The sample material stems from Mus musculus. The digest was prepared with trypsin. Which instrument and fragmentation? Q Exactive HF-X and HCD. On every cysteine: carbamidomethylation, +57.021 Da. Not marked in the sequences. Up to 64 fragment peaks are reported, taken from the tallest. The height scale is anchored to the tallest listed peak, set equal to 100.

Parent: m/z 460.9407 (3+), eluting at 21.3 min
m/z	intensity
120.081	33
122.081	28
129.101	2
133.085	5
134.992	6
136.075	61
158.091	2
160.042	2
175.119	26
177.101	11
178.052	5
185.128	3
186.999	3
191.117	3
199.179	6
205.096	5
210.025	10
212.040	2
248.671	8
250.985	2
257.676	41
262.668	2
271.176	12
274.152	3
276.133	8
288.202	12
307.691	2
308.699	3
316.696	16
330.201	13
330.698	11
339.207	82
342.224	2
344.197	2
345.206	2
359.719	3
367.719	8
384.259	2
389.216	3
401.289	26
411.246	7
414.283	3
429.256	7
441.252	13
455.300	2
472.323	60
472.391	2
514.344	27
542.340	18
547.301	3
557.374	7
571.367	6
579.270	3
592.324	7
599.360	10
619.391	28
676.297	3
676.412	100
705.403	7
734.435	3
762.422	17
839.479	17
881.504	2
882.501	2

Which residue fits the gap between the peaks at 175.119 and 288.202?
Peak-to-peak difference 113.083; matches leucine or isoleucine (L/I), residue mass 113.084.

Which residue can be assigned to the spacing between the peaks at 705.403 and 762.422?
For a gap of 57.019, the match is glycine (G), with residue mass 57.021.

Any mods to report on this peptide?
No.

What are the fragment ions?
ion	m/z
y1	175.119
y2	288.202
y3	401.289
y4	472.323
y5	619.391
y6	676.412
y7	839.479
b3	342.224
b4	429.256
b5	542.340
b6	705.403
b7	762.422
y1-NH3	158.091
y2-NH3	271.176
y3-NH3	384.259
y4-NH3	455.300
b4-H2O	411.246
b5-H2O^2	262.668
b6-H2O^2	344.197
a5	514.344
internal GF-CO	177.101
internal AL	185.128
internal GF	205.096
internal GFA	276.133
internal GFAL	389.216
immonium F	120.081
immonium Y	136.075

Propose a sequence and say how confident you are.
RKGSLYGFALLR, high

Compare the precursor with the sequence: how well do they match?
Compared with the calculated m/z (460.9419), the error amounts to -2.5 ppm.

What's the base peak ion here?
The m/z 676.412 peak is y6, meaning the last 6 residues (GFALLR), charge 1+.